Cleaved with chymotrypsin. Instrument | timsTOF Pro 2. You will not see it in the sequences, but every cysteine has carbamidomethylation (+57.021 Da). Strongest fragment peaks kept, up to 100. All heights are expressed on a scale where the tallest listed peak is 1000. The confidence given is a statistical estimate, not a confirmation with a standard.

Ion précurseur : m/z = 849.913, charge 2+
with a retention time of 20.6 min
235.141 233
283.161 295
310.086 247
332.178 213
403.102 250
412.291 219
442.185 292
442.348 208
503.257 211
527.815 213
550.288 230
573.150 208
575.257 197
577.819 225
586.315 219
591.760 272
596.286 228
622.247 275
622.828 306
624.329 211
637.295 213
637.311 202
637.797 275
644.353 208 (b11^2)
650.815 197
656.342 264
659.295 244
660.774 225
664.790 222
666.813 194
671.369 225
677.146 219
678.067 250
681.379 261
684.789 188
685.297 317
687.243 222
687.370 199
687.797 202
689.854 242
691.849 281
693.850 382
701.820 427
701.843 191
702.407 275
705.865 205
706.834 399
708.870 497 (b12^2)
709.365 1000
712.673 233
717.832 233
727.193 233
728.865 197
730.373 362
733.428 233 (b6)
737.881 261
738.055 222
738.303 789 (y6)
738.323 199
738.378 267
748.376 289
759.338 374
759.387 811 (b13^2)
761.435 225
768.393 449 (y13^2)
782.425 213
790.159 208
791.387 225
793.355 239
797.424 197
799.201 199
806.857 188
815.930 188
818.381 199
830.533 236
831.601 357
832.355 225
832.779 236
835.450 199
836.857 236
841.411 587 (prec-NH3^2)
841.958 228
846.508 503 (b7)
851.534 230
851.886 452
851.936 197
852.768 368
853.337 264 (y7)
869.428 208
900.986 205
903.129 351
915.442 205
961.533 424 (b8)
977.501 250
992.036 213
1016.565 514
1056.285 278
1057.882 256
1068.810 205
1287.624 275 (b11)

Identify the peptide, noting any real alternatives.
YKKALELDPDNETY
Probability correct: 0.99

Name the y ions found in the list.
y6, y7 and y13.

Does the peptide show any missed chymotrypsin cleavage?
Yes; the enzyme missed 3, after Y1, L5 and L7.

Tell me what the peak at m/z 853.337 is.
What appears at m/z 853.337 is y7, namely the last 7 residues (DPDNETY), charge 1+.